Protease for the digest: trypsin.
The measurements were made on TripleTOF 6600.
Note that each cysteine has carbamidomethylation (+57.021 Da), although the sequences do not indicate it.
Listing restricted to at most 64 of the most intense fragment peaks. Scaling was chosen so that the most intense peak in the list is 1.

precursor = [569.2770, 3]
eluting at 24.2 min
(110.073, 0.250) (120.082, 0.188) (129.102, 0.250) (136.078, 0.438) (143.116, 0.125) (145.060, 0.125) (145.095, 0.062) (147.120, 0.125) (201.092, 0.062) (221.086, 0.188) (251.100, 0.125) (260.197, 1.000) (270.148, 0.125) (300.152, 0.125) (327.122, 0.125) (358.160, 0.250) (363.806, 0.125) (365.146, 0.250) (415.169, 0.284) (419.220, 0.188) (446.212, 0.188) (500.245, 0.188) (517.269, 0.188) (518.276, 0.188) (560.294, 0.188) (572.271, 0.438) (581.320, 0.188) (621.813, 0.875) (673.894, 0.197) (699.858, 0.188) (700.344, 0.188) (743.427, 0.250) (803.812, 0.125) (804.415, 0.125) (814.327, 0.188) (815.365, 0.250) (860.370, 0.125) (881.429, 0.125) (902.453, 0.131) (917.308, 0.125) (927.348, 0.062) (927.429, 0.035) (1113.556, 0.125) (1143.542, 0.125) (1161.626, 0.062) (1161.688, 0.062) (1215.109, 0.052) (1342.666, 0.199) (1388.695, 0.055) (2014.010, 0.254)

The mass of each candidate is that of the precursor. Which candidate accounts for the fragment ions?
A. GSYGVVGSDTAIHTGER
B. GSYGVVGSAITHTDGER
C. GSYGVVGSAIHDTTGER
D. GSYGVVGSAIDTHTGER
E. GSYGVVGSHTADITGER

GSYGVVGSAIDTHTGER, listed as D.

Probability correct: 0.99
Fragment annotation:
y12++: 621.813
immonium Y: 136.078
y11++: 572.271
immonium H: 110.073
b4: 365.146
y7: 815.365
y9++: 500.245
y14++: 699.858
y6: 700.344
b2: 145.060
y5++: 300.152
y11: 1143.542